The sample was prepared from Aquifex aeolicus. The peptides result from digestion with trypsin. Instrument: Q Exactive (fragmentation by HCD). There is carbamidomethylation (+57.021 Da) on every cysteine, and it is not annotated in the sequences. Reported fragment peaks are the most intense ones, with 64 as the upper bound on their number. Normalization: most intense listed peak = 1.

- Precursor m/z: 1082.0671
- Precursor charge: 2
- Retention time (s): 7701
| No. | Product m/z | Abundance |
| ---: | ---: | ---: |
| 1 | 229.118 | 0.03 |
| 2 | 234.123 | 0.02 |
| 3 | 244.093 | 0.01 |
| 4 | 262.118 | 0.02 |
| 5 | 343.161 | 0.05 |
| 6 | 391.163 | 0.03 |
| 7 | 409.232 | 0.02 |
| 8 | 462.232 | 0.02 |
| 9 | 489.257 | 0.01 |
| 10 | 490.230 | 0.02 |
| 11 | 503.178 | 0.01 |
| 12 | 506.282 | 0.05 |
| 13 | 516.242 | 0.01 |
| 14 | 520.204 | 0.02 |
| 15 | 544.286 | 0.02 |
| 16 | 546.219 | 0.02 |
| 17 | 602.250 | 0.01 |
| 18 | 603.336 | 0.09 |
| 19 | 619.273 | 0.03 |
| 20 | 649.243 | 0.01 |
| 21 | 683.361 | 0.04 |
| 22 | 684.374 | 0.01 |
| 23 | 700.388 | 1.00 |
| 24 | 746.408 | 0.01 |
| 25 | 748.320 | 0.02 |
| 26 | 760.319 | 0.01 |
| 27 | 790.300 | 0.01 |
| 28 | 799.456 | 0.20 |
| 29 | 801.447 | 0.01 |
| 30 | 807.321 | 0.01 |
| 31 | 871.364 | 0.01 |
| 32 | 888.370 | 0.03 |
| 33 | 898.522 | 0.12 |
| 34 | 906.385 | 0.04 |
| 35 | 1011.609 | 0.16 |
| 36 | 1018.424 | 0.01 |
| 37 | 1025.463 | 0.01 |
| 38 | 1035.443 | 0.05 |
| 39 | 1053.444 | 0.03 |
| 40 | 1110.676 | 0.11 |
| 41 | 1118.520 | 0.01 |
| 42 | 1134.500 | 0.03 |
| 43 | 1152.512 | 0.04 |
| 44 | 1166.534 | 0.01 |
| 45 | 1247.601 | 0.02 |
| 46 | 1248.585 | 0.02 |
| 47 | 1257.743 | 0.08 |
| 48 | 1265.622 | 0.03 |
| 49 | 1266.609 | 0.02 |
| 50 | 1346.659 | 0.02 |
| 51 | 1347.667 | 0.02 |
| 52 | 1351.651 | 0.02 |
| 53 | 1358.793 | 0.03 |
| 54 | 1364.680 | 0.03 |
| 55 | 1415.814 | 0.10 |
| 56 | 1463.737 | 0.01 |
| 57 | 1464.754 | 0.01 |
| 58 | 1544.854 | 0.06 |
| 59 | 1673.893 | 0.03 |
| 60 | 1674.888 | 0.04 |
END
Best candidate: VENFEEGTFVLVVPPPPHR
Confidence in the match: confident, 99%
PTMs: none; Molecular formula: C101H151N25O28; Calculated monoisotopic mass: 2162.1160 Da; Explained intensity: 91%; Bonds covered: 15 of 18; Source protein: Flavocytochrome C sulfide dehydrogenase (dhsU, O66598); Position in protein: 185-203; Organism: Aquifex aeolicus; Measured neutral mass: 2162.120 Da; Stretches of unproven order: V1-E2, P17-R19
Peaks accounted for: y3 +PHR = 409.232, y4 +P = 506.282, y5 +P = 603.336, y6 +P = 700.388, y7 +V = 799.456, y8 +V = 898.522, y9 +L = 1011.609, y10 +V = 1110.676, y11 +F = 1257.743, y12 +T = 1358.793, y13 +G = 1415.814, y14 +E = 1544.854, y15 +E = 1673.893, b2 +VE = 229.118, b3 +N = 343.161, b4 +F = 490.230, b5 +E = 619.273, b6 +E = 748.320, b8 +GT = 906.385, b9 +F = 1053.444, b10 +V = 1152.512, b12 +LV = 1364.680, b13 +V = 1463.737, y4-NH3 = 489.257, y6-NH3 = 683.361, b5-NH3 = 602.250, b8-H2O = 888.370, b9-H2O = 1035.443, b10-H2O = 1134.500, b11-H2O = 1247.601, b11-NH3 = 1248.585, b12-H2O = 1346.659, a4 = 462.232, a9 = 1025.463, int(NF-CO) = 234.123, int(EN) = 244.093, int(NF) = 262.118, int(ENF) = 391.163, int(ENFE) = 520.204, b12-H2O M+1 = 1347.667, y15 M+1 = 1674.888